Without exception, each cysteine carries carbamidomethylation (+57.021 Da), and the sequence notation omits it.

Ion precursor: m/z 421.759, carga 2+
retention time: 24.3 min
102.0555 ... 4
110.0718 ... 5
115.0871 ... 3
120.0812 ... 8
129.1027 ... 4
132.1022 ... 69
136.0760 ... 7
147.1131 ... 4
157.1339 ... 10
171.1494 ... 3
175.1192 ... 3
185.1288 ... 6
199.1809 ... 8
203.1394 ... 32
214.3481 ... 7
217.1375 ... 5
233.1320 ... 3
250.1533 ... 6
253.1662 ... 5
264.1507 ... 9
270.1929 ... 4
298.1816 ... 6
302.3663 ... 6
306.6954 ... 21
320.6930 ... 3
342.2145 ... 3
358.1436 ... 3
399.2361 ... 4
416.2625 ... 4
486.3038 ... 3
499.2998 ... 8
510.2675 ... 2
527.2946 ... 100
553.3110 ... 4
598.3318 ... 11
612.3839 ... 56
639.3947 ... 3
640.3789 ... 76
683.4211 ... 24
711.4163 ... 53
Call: LREQIAL
Est. probability: 98%
Observed mass: 841.503 Da; Termini: one end was not made by the enzyme; Residues the ladder does not order: L1-R2
Identified fragments: b4 = 527.29; b5 = 640.38; y1 = 132.10; a5 = 612.38; b6 = 711.42; y2 = 203.14; a6 = 683.42; b4(2+) = 264.15; a4 = 499.30; y2-H2O = 185.13; b2-NH3 = 253.17; b2 = 270.19; b3 = 399.24; immonium E = 102.06; b5(2+) = 320.69; b4-NH3 = 510.27

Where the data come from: organism=Legionella pneumophila. The peptides come from proteins digested with trypsin. Fragmentation was carried out by HCD, with Q Exactive as the instrument.